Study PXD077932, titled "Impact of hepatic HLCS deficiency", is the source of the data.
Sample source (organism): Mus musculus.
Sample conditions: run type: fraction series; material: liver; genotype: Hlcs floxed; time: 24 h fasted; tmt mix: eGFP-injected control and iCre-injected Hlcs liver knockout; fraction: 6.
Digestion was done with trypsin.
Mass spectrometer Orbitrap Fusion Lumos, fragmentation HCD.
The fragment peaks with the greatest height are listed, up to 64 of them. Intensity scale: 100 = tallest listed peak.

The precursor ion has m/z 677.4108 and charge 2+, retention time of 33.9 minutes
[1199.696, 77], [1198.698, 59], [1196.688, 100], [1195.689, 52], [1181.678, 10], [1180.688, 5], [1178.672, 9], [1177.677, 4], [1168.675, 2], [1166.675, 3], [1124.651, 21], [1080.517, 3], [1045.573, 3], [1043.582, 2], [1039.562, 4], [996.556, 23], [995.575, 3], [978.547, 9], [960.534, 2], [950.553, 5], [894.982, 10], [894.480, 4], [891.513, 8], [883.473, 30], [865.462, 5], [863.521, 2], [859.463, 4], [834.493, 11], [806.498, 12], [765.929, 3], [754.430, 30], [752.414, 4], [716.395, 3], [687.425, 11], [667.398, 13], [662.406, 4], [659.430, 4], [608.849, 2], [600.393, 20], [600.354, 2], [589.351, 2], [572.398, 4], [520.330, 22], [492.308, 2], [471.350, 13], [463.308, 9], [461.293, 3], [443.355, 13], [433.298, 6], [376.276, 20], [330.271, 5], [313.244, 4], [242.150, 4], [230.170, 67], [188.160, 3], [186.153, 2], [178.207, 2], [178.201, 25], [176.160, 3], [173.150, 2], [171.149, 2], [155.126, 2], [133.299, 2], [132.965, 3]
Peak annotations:
tag ion 230.170
a1 330.271
y1 376.276
a2 443.355
y2 463.308
b2 471.350
y3 520.330
a3 572.398
b3 600.393
a4 659.430
y4 667.398
b4 687.425
y5 754.430
a5 806.498
b5 834.493
a6 863.521
y6-H2O 865.462
y6 883.473
b6 891.513
a7 950.553
b7-H2O 960.534
b7 978.547
y7 996.556
Proposed sequence: K(+229.16)IESFGSK(+229.16) [probable]; alternatively (+229.16)-KIESFGSK(+229.16) [outside chance]
PTMs: a TMT 6/10/11-plex tag on K1 and a TMT 6/10/11-plex tag on K8
Molecular formula: C56[13C]8H106N12[15N]2O17
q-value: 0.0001
Taxon: Mus musculus
Stretches of unproven order: none